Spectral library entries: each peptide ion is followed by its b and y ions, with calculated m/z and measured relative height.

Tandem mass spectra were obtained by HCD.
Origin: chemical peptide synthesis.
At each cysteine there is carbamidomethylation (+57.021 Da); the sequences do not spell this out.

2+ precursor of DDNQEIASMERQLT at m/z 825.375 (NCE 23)
120.07 : 20 [y1] | 231.06 : 40 [b2] | 233.15 : 120 [y2] | 345.10 : 60 [b3] | 361.21 : 70 [y3] | 473.16 : 230 [b4] | 517.31 : 200 [y4] | 602.21 : 629 [b5] | 645.27 : 110 [b11^2] | 646.35 : 260 [y5]
709.30 : 669 [b12^2] | 710.35 : 40 [y12^2] | 715.29 : 350 [b6] | 765.85 : 649 [b13^2] | 777.39 : 280 [y6] | 786.33 : 270 [b7] | 864.42 : 739 [y7] | 873.36 : 80 [b8] | 935.46 : 999 [y8] | 1004.40 : 30 [b9]
1048.55 : 370 [y9] | 1133.44 : 30 [b10] | 1177.59 : 200 [y10] | 1289.54 : 80 [b11] | 1417.60 : 70 [b12]

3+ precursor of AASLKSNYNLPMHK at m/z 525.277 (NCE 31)
143.08 : 20 [b2] | 147.11 : 110 [y1] | 230.11 : 30 [b3] | 256.64 : 90 [y4^2] | 279.67 : 20 [b6^2] | 284.17 : 260 [y2] | 313.18 : 20 [y5^2] | 343.20 : 20 [b4] | 415.21 : 80 [y3] | 418.22 : 40 [b8^2]
451.73 : 70 [y7^2] | 471.29 : 170 [b5] | 475.24 : 30 [b9^2] | 512.26 : 999 [y4] | 552.27 : 30 [y9^2] | 558.32 : 120 [b6] | 625.35 : 240 [y5] | 672.37 : 500 [b7] | 714.36 : 30 [b13^2] | 739.39 : 350 [y6]
835.43 : 210 [b8] | 902.46 : 110 [y7] | 949.47 : 230 [b9] | 1016.50 : 50 [y8] | 1103.53 : 60 [y9]

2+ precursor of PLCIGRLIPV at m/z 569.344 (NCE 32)
118.09 : 100 [y1] | 211.14 : 410 [b2] | 215.14 : 999 [y2] | 328.22 : 140 [y3] | 349.19 : 150 [b6^2] | 371.17 : 160 [b3] | 405.74 : 519 [b7^2] | 462.28 : 100 [b8^2] | 654.43 : 90 [y6] | 767.51 : 180 [y7]
810.47 : 270 [b7] | 923.55 : 729 [b8] | 927.54 : 629 [y8] | 1040.63 : 180 [y9]

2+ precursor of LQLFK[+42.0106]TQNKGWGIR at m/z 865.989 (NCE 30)
175.12 : 180 [y1] | 242.15 : 999 [b2] | 288.20 : 20 [y2] | 345.22 : 150 [y3] | 355.23 : 370 [b3] | 502.30 : 70 [b4] | 531.30 : 130 [y4] | 588.33 : 270 [y5] | 615.34 : 140 [y10^2] | 672.41 : 60 [b5]
688.88 : 290 [y11^2] | 716.42 : 130 [y6] | 745.42 : 549 [y12^2] | 773.46 : 30 [b6] | 809.45 : 130 [y13^2] | 830.46 : 170 [y7] | 958.52 : 280 [y8] | 1059.57 : 679 [y9] | 1229.67 : 380 [y10] | 1376.74 : 300 [y11]
1489.83 : 250 [y12]

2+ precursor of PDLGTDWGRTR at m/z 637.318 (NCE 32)
175.12 : 70 [y1] | 213.09 : 150 [b2] | 276.17 : 30 [y2] | 326.17 : 50 [b3] | 338.19 : 290 [y5^2] | 383.19 : 20 [b4] | 474.74 : 30 [y8^2] | 489.29 : 20 [y4] | 531.28 : 999 [y9^2] | 588.79 : 60 [y10^2]
599.27 : 120 [b6] | 675.37 : 190 [y5] | 790.40 : 20 [y6] | 948.46 : 30 [y8] | 998.47 : 10 [b9] | 1061.55 : 10 [y9] | 1176.58 : 20 [y10]

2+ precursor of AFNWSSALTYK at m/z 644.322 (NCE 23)
147.11 : 40 [y1] | 219.11 : 340 [b2] | 310.18 : 90 [y2] | 333.16 : 370 [b3] | 411.22 : 150 [y3] | 478.25 : 30 [y8^2] | 519.24 : 150 [b4] | 524.31 : 60 [y4] | 535.27 : 440 [y9^2] | 595.34 : 80 [y5]
606.27 : 60 [b5] | 608.80 : 110 [y10^2] | 682.38 : 320 [y6] | 693.30 : 10 [b6] | 764.34 : 20 [b7] | 769.41 : 999 [y7] | 877.42 : 30 [b8] | 955.49 : 579 [y8] | 978.47 : 20 [b9] | 1069.53 : 659 [y9]